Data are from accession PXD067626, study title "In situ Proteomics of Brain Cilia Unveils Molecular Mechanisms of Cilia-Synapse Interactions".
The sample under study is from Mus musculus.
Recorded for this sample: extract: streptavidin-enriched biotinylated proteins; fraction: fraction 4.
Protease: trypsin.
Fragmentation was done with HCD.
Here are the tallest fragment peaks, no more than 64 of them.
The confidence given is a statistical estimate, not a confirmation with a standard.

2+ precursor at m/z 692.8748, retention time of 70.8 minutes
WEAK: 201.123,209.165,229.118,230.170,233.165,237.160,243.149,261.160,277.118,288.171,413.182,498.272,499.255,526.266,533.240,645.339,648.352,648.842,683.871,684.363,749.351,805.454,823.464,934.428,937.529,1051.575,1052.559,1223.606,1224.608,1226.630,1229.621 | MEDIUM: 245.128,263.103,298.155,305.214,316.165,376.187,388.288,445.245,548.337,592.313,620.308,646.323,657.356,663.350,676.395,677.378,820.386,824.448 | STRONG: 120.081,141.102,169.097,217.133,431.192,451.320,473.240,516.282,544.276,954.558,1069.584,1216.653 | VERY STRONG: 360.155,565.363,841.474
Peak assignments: 451.320 y1 +K(tmtpro), 565.363 y2 +N, 841.474 y4 +FE, 954.558 y5 +L, 1069.584 y6 +D, 1216.653 y7 +F, 657.356 y8++ +P, 169.097 b2 +AP, 316.165 b3 +F, 431.192 b4 +D, 544.276 b5 +L, 820.386 b7 +FE, 934.428 b8 +N, 548.337 y2-NH3, 676.395 y3-H2O, 677.378 y3-NH3, 823.464 y4-H2O, 824.448 y4-NH3, 937.529 y5-NH3, 1051.575 y6-H2O, 1052.559 y6-NH3, 648.352 y8-H2O++, 648.842 y8-NH3++, 298.155 b3-H2O, 413.182 b4-H2O, 526.266 b5-H2O, 141.102 a2, 288.171 a3, 516.282 a5, 683.871 prec-H2O++, 684.363 prec-NH3++, 201.123 int DL-CO, 217.133 int PF-CO, 229.118 int DL, 233.165 int LF-CO, 245.128 int PF, 261.160 int LF, 263.103 int FD, 277.118 int FE, 360.155 int PFD, 376.187 int FDL, 473.240 int PFDL, 620.308 int PFDLF, 749.351 int PFDLFE, 120.081 immonium F, 305.214 whole tag
Candidate: APFDLFENK(tmtpro) - 99%
Mods: a TMTpro tag on K9
Calculated mass: 1383.7359 Da
Precursor error: -0.6 ppm
Matched intensity: 91%
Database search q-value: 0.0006
Order not fixed by the main ion series: F6-E7